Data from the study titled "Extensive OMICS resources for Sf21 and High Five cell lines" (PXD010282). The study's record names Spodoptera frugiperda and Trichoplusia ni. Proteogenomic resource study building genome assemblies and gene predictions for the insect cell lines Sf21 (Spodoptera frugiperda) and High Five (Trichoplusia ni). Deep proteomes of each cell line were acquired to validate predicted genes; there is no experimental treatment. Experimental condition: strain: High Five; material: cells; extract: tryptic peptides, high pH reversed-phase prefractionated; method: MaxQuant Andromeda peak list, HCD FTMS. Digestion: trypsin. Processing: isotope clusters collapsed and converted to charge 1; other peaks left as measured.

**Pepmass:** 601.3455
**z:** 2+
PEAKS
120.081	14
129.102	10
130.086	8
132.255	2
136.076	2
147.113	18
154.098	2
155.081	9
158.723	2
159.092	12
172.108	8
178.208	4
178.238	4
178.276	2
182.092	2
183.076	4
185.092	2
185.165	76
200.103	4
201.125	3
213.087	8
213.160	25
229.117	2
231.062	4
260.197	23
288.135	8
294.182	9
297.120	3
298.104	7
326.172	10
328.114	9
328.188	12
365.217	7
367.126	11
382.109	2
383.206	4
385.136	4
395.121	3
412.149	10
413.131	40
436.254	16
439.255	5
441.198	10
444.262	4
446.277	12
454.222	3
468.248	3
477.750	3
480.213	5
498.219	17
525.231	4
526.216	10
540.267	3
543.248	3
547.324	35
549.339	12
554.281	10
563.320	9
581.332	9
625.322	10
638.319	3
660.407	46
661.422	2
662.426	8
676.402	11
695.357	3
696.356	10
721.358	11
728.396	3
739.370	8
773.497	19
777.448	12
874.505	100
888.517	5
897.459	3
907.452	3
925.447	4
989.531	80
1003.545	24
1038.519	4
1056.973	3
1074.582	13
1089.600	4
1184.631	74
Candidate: LVDPDLIAAFK, 0.99
Modified residues: none
Calculated monoisotopic mass: 1200.6754 Da
Intensity explained: 44%
Cleavages seen: 9 of 10
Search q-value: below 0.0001
Measured neutral mass: 1200.676 Da
What each peak is:
m/z 120.081: F immonium
m/z 129.102: y1-H2O
m/z 130.086: y1-NH3
m/z 147.113: y1
m/z 185.165: a2
m/z 213.160: b2
m/z 294.182: y2
m/z 326.172: int(PDL)
m/z 328.114: int(DPD)
m/z 328.188: b3
m/z 365.217: y3
m/z 436.254: y4
m/z 439.255: int(PDLI)
m/z 441.198: int(DPDL)
m/z 540.267: b5
m/z 549.339: y5
m/z 581.332: int(PDLIAA)
m/z 662.426: y6
m/z 777.448: y7
m/z 874.505: y8
m/z 989.531: y9